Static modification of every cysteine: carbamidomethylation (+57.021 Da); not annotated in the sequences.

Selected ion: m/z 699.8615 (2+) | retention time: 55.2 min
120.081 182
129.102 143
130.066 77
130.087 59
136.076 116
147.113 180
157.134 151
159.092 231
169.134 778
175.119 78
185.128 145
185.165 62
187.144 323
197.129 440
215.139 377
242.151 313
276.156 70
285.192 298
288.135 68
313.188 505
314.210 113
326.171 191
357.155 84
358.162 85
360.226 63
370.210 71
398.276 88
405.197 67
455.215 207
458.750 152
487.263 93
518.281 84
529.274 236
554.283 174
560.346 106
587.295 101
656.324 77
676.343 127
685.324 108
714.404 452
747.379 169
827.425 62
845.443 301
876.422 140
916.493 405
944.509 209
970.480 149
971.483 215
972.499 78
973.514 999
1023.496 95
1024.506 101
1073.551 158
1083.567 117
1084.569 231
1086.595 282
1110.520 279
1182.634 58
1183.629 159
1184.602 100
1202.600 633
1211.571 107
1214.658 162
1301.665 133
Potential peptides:
- PVEEVMPVLEEK | high, 99%
Elemental formula: C62H103N13O21S
Calculated monoisotopic mass: 1397.7112 Da
Precursor mass error: -2.0 ppm
Matched intensity: 35%
Stretches of unproven order: P7-V8
Interpreted peaks: 129.102 y1-H2O | 130.087 y1-NH3 | 147.113 y1 | 169.134 a2 | 197.129 b2 | 276.156 y2 | 326.171 b3 | 358.162 int. VEE | 405.197 y3 | 455.215 b4 | 518.281 y4 | 554.283 b5 | 685.324 b6 | 714.404 y6 | 845.443 y7 | 944.509 y8 | 1073.551 y9 | 1202.600 y10 | 1301.665 y11

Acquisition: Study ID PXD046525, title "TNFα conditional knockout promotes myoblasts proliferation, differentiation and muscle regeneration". Source species: Mus musculus. The sample: material: primary myoblasts; genotype: floxed control (Tnf flox); time: 2 days differentiation; extract: nuclear protein fraction. Proteolysis was carried out with trypsin. Instrument = Orbitrap Exploris 480; fragmentation = HCD.